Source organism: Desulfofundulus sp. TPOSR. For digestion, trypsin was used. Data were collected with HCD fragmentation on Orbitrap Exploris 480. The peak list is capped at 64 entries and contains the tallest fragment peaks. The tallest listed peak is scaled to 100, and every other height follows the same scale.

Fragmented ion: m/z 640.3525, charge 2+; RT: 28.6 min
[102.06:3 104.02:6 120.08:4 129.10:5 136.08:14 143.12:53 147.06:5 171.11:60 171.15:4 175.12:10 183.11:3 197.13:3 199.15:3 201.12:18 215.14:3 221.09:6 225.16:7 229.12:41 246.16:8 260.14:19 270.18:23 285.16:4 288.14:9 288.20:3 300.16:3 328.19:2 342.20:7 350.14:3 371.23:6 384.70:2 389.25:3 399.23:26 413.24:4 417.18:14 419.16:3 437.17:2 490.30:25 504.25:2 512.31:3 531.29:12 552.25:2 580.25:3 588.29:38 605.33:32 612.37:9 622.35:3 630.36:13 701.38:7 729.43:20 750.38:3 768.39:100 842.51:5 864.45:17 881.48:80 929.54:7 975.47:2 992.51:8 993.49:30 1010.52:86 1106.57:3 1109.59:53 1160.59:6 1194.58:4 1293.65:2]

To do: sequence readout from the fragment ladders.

Converting the precursor at m/z 640.3525 (2+) to neutral mass gives 1278.690 Da.

Stepping through the y ions from the C-terminus, beginning from water plus a proton (19.018):
y1 175.12: +156.10 = R
y2 288.20: +113.08 = L/I
y3 389.25: +101.05 = T
y4 490.30: +101.05 = T
y5 605.33: +115.03 = D
y6 768.39: +163.06 = Y
y7 881.48: +113.09 = L/I
y8 1010.52: +129.04 = E
y9 1109.59: +99.07 = V
From the last y ion to the whole peptide (MH+): 170.11 = perhaps A + V, or G + L/I (order unknown)

b ladder from the N-terminus, baseline proton = 1.007:
b2 171.11: +170.10 = perhaps A + V, or G + L/I (order unknown)
b3 270.18: +99.07 = V
b4 399.23: +129.05 = E
b5 512.31: +113.08 = L/I

From these steps alone: (170.10 Da)VELYDTTLR. Mass does not tell L from I, so L stands for either.

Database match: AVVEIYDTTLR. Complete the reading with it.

170.10 Da is AV, whose residues add up to 170.106.
The whole peptide comes to 1278.682 Da, against 1278.690 measured.

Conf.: near certain
Matched peaks:
102.06: immonium E
136.08: immonium Y
143.12: a2
171.11: b2
171.15: internal VV-CO
175.12: y1
197.13: internal TL-H2O
199.15: internal VV
201.12: internal VE-CO
215.14: internal TL
229.12: internal VE
270.18: b3
288.20: y2
328.19: internal VVE
342.20: internal VEI
371.23: a4
384.70: y6++
389.25: y3
399.23: b4
490.30: y4
512.31: b5
605.33: y5
750.38: y6-H2O
768.39: y6
864.45: y7-NH3
881.48: y7
993.49: y8-NH3
1010.52: y8
1109.59: y9
Further peaks fit a co-eluting peptide: YGESIVVGIDAR/2 at m/z 639.84, with b2 221.09, y2 246.16, b3 350.14, b4 437.17, y5 531.29, y6 630.36, y7 729.43, y8 842.51, y9 929.54